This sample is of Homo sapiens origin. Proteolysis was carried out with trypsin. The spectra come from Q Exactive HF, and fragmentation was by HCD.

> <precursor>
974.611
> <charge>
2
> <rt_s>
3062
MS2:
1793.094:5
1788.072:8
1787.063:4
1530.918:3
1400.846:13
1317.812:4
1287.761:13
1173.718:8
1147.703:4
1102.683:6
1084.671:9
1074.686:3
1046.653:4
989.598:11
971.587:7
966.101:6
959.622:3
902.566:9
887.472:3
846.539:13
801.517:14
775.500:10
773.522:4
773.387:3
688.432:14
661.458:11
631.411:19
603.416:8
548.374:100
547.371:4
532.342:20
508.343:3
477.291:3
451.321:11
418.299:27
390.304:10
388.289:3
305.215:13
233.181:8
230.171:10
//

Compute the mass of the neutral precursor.
Neutral mass = 2 × (m/z − 1.00728) = 1947.207 Da.

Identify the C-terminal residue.
Lysine [K].

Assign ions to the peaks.
y1: 451.321
y2: 548.374
y3: 661.458
y4: 775.500
y5: 846.539
y6: 959.622
y7: 1046.653
y8: 1147.703
y10: 1317.812
y12: 1530.918
b1: 418.299
b2: 532.342
b3: 631.411
b4: 688.432
b5: 801.517
b6: 902.566
b7: 989.598
b8: 1102.683
b9: 1173.718
b10: 1287.761
b11: 1400.846
b7-18: 971.587
b8-18: 1084.671
a1: 390.304
a3: 603.416
a5: 773.522
a8: 1074.686
p-17^2+: 966.101
tag ion: 305.215

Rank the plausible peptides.
[TMTpro]-INVGLTSIANLPK[TMTpro]
Chance of being right: 99%

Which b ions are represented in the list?
b1, b2, b3, b4, b5, b6, b7, b8, b9, b10 and b11.

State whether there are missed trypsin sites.
No.

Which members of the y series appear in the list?
y1, y2, y3, y4, y5, y6, y7, y8, y10 and y12.